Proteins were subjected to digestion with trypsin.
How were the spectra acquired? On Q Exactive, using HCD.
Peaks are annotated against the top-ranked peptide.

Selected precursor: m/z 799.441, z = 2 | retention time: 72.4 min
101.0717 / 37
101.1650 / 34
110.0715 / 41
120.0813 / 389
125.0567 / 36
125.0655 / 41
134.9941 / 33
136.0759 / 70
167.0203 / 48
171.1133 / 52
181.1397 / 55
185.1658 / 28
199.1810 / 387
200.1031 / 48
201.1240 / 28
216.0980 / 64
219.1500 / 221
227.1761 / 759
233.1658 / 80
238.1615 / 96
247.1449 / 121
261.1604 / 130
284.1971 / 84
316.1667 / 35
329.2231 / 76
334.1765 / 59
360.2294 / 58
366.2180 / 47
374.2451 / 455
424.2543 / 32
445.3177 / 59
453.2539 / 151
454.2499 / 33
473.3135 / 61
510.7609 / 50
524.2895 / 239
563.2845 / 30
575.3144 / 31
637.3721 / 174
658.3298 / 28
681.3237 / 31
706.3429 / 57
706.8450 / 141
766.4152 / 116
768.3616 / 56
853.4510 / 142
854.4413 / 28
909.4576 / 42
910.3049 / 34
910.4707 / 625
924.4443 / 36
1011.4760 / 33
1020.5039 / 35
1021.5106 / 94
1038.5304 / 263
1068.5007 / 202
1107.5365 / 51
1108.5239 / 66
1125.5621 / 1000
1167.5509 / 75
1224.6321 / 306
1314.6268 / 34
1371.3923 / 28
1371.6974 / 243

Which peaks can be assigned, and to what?
101.07,imm. Q
120.08,imm. F
181.14,y1
199.18,a2
216.10,internal SQ
219.15,internal FV-CO
227.18,b2
233.17,internal LF-CO
238.16,y2
247.14,internal FV
261.16,internal LF
316.17,internal FVS-H2O
334.18,internal FVS
360.23,internal LFV
366.22,y3
374.25,b3
445.32,a4
453.25,y4
473.31,b4
510.76,y10-H2O^2
524.29,y5
563.28,y11^2
637.37,y6
766.42,y7
853.45,y8
910.47,y9
1021.51,y10-NH3
1038.53,y10
1125.56,y11
1224.63,y12
1371.70,y13

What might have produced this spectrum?
ILFVSQGSEIASQGR[+6.0201] (almost certain)

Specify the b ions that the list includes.
b2, b3 and b4.

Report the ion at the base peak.
The identity of the m/z 1125.5621 peak is y11: the last 11 residues (SQGSEIASQGR), charge 1+.

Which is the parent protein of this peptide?
Ufm1-specific protease 2 (UFSP2, Q9NUQ7), residues 370 to 384.

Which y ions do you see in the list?
y1, y2, y3, y4, y5, y6, y7, y8, y9, y10, y11, y12 and y13.